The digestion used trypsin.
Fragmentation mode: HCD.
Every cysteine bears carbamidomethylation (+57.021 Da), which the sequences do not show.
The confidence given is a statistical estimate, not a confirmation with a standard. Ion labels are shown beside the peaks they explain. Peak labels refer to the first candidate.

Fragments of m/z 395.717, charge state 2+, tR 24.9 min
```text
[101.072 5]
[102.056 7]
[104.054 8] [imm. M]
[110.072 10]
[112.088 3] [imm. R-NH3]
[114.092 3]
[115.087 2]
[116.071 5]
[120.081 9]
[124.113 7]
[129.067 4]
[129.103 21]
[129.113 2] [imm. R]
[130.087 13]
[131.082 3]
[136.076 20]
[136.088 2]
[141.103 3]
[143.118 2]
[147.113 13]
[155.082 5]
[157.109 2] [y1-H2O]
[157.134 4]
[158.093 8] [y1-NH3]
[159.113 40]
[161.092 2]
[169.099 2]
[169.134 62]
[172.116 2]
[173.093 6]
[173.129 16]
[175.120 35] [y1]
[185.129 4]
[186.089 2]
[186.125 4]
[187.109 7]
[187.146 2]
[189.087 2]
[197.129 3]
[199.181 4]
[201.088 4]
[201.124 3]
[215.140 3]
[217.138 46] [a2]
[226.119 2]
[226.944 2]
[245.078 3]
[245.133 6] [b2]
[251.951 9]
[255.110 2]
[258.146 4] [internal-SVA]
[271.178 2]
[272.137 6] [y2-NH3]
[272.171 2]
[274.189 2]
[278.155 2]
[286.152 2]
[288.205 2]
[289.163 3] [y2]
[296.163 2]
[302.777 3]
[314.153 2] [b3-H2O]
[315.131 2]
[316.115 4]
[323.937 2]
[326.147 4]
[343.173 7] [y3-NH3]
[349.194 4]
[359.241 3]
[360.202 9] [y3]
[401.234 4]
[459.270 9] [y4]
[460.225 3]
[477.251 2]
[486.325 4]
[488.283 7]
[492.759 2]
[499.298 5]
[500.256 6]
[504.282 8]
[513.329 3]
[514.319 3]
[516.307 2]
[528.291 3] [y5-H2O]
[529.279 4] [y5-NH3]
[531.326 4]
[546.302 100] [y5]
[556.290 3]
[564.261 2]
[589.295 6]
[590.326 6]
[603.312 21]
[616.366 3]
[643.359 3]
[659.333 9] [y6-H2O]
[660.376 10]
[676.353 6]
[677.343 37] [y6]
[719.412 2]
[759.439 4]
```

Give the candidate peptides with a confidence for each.
1. IMSVANR - secure

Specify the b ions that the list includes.
b2.

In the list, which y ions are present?
y1, y2, y3, y4, y5 and y6.

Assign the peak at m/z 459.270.
What appears at m/z 459.270 is y4, namely the last 4 residues (VANR), charge 1+.